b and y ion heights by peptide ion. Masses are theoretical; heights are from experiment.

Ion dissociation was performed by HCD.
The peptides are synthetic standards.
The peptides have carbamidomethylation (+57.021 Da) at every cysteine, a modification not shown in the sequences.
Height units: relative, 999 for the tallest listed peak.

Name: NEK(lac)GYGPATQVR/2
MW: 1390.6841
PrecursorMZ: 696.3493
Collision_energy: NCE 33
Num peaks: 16
175.119 101 y1
244.093 105 b2
274.187 32 y2
402.246 60 y3
444.209 314 b3
445.206 48 b8^2
501.230 86 b4
503.294 67 y4
574.331 25 y5
574.807 23 y10^2
664.294 25 b5
671.383 377 y6
728.405 757 y7
891.468 305 y8
948.490 999 y9
1148.606 247 y10

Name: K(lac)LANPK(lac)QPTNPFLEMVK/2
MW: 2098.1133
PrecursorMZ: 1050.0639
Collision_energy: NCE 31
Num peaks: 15
147.113 93 y1
246.181 165 y2
385.245 347 b3
499.287 333 b4
506.264 237 y4
596.340 112 b5
652.339 144 y11^2
796.456 61 b6
800.924 347 y13^2
863.470 336 y7
924.515 73 b7
1175.613 999 y10
1303.672 329 y11
1480.779 66 b12
1600.840 459 y13

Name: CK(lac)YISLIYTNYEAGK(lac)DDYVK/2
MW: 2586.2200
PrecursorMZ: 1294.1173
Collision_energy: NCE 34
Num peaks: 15
147.113 354 y1
246.181 140 y2
409.245 227 y3
524.271 498 y4
639.298 730 y5
839.415 311 y6
896.436 999 y7
967.473 706 y8
1096.516 640 y9
1259.579 398 y10
1373.622 352 y11
1474.670 674 y12
1637.733 798 y13
1750.817 368 y14
1950.933 207 y16

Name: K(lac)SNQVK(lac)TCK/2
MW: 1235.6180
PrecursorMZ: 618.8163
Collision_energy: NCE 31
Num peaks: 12
147.113 568 y1
288.155 999 b2
307.143 8 y2
315.166 63 b5^2
402.198 623 b3
465.748 51 b7^2
475.242 4 y7^2
530.257 683 b4
629.325 395 b5
829.441 93 b6
930.489 26 b7
1036.509 21 y8

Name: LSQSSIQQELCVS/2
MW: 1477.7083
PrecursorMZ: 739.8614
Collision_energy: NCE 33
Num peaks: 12
106.050 43 y1
201.123 483 b2
205.118 688 y2
329.182 289 b3
365.149 436 y3
416.214 295 b4
503.246 206 b5
616.330 293 b6
744.389 471 b7
872.447 364 b8
1001.490 999 b9
1114.574 305 b10

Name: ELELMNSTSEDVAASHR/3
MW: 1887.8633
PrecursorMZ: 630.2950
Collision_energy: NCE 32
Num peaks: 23
175.119 397 y1
243.134 999 b2
372.177 220 b3
399.210 119 y3
470.247 64 y4
486.231 25 y9^2
536.755 19 y10^2
541.284 160 y5
580.271 38 y11^2
637.292 48 y12^2
640.353 75 y6
702.812 96 y13^2
730.344 3 b6
755.379 210 y7
759.354 61 y14^2
817.376 5 b7
823.876 9 y15^2
880.418 12 y16^2
884.422 115 y8
971.454 83 y9
1072.502 85 y10
1159.534 35 y11
1273.577 16 y12

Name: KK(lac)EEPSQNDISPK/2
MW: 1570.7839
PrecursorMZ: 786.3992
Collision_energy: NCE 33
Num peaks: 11
147.113 436 y1
244.166 999 y2
329.218 489 b2
331.198 335 y3
458.261 208 b3
559.309 257 y5
587.304 268 b4
985.495 724 y9
1128.517 304 b9
1243.580 601 y11
1328.633 219 b11

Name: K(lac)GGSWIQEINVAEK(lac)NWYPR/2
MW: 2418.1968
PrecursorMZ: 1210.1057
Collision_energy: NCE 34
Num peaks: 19
175.119 701 y1
258.145 400 b2
272.172 720 y2
315.166 523 b3
402.198 278 b4
435.235 305 y3
588.278 182 b5
621.314 143 y4
701.362 147 b6
735.357 415 y5
935.473 585 y6
1064.516 212 y7
1135.553 887 y8
1234.621 355 y9
1348.664 999 y10
1461.749 496 y11
1590.791 554 y12
1718.850 500 y13
1831.934 241 y14

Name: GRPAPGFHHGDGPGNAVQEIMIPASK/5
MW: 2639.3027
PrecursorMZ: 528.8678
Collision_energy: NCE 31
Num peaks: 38
147.113 390 y1
153.095 50 y3^2
201.621 8 y4^2
234.145 125 y2
305.182 356 y3
323.683 28 y6^2
342.185 40 b7^2
380.225 17 y7^2
382.220 78 b4
396.188 13 b12^3
402.235 999 y4
447.546 107 b14^3
479.272 22 b5
485.561 904 b15^3
507.754 92 b10^2
508.776 30 y9^2
509.240 956 b16^3
515.319 245 y5
542.262 134 b17^3
558.310 30 y10^2
565.268 66 b11^2
584.949 19 b18^3
593.779 238 b12^2
627.963 84 b19^3
642.305 17 b13^2
646.359 391 y6
670.816 161 b14^2
727.837 212 b15^2
759.443 224 y7
763.356 620 b16^2
777.383 31 y23^3
812.890 250 b17^2
820.421 47 b8
876.919 27 b18^2
888.486 163 y8
957.480 28 b9
1014.502 8 b10
1016.544 43 y9

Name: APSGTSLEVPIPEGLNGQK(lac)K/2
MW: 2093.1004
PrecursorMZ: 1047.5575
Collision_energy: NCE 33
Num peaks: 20
147.113 103 y1
169.097 94 b2
313.151 32 b4
347.229 79 y2
414.198 61 b5
532.309 99 y4
614.314 42 b7
646.352 148 y5
743.357 210 b8
759.436 42 y6
816.457 202 y7
842.425 124 b9
891.486 46 y16^2
1042.553 999 y9
1052.562 39 b11
1155.637 78 y10
1252.690 938 y11
1351.758 151 y12
1480.801 102 y13
1747.886 55 b18

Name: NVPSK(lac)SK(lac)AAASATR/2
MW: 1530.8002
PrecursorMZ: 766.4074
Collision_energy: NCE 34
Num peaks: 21
175.119 81 y1
214.119 99 b2
276.167 28 y2
311.171 23 b3
347.204 39 y3
434.236 129 y4
505.273 175 y5
567.809 84 y10^2
576.310 259 y6
593.309 7 b11^2
598.320 17 b5
611.325 33 y11^2
647.347 387 y7
659.852 822 y12^2
709.386 23 y13^2
847.463 232 y8
885.468 17 b7
934.495 628 y9
1134.611 199 y10
1221.643 290 y11
1318.696 999 y12

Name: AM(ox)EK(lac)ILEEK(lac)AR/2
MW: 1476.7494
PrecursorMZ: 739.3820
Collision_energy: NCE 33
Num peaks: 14
175.119 217 y1
219.080 326 b2
246.156 56 y2
331.165 30 b5^2
348.122 177 b3
446.272 171 y3
548.238 212 b4
575.315 279 y4
661.323 64 b5
704.357 450 y5
817.441 999 y6
930.525 778 y7
1130.642 275 y8
1259.684 479 y9

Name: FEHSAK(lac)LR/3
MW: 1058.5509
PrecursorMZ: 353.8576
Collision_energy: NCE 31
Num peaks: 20
144.605 25 y2^2
175.119 893 y1
207.592 37 b3^2
244.663 24 y3^2
277.118 10 b2
280.182 77 y4^2
286.627 31 b5^2
288.203 559 y2
323.698 52 y5^2
386.685 38 b6^2
392.227 341 y6^2
414.177 185 b3
443.227 61 b7^2
456.749 279 y7^2
488.319 539 y3
501.209 55 b4
559.356 269 y4
572.246 41 b5
646.388 999 y5
783.447 7 y6